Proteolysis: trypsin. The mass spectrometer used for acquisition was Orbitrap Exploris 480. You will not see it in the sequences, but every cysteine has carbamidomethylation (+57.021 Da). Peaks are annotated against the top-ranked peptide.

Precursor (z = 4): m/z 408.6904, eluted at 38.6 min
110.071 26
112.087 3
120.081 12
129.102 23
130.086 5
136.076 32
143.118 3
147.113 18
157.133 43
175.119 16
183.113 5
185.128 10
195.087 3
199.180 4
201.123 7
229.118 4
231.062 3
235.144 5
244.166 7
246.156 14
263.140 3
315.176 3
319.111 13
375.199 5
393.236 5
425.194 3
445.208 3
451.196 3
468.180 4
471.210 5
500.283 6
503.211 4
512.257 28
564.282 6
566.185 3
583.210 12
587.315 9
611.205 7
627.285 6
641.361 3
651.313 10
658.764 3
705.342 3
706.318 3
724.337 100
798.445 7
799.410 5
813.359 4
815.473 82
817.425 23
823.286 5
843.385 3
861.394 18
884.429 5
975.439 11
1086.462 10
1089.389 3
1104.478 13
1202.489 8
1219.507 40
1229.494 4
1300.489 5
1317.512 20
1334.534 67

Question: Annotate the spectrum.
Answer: imm. H 110.071, imm. R-NH3 112.087, a2 157.133, y1 175.119, b2 185.128, internal LD-CO 201.123, internal LD 229.118, internal DD 231.062, y2 246.156, y3 375.199, y4 512.257, y5 627.285, y11-H2O²⁺ 658.764, y6 724.337, y7-H2O 843.385, y7 861.394, y8 975.439, y9-H2O 1086.462, y9 1104.478, y10-NH3 1202.489, y10 1219.507, y11-NH3 1317.512, y11 1334.534

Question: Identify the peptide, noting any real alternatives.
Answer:
  ALLDDENHPDHEAR (99%)

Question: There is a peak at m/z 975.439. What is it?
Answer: m/z 975.439 is identified as y8, representing the last 8 residues (NHPDHEAR), charge 1+.

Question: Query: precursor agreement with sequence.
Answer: Calculated m/z: 408.6907; error: -0.7 ppm.

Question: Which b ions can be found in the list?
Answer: b2.

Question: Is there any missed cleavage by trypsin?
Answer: None were missed.